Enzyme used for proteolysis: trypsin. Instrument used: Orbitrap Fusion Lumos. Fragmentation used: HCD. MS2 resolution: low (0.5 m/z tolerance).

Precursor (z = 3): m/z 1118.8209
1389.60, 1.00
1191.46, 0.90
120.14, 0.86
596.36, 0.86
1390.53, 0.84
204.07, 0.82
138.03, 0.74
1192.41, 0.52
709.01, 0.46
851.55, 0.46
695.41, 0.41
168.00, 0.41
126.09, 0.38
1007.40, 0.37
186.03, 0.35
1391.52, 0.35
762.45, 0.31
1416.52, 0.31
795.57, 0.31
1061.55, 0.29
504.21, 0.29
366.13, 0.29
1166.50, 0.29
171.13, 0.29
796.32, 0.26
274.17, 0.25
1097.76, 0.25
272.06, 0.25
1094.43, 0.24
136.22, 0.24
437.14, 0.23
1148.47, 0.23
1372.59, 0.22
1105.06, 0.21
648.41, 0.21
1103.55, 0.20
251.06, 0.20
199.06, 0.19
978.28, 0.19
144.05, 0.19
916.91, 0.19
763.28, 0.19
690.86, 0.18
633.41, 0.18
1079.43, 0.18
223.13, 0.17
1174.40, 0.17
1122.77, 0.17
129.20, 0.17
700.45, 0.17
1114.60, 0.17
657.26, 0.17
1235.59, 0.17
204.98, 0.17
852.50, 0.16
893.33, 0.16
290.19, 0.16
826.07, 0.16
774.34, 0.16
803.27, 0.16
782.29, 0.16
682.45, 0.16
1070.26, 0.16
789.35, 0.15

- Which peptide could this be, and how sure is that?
    YSFLHDSQTSFCFSDSIPTPSNMEETQQK | secure

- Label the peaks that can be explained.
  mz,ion
138.03,y(2)^2
504.21,y(4)
633.41,y(5)
762.45,y(6)
893.33,y(7)
1007.40,y(8)
1094.43,y(9)
1191.46,y(10)
596.36,y(10)^2
1389.60,y(12)
695.41,y(12)^2
795.57,y(14)^2
251.06,b(2)
126.09,b(2)^2
978.28,b(8)
1079.43,b(9)
1166.50,b(10)
657.26,b(11)^2
1416.52,b(12)
709.01,b(12)^2
782.29,b(13)^2
826.07,b(14)^2
1372.59,y(12)-NH3
1148.47,b(10)-H2O
223.13,a(2)
648.41,b(5) or b(11)-H2O^2
1174.40,b(21)^2 or y(10)-NH3
120.14,imm F
1192.41,y(10) M+1
1390.53,y(12) M+1

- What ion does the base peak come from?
  Peak m/z 1389.60 -> y(12): the last 12 residues (PTPSNMEETQQK), charge 1+.

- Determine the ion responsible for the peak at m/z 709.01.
  At m/z 709.01 the ion is b(12)^2, which denotes the first 12 residues (YSFLHDSQTSFC), charge 2+.

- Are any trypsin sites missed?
  None were missed.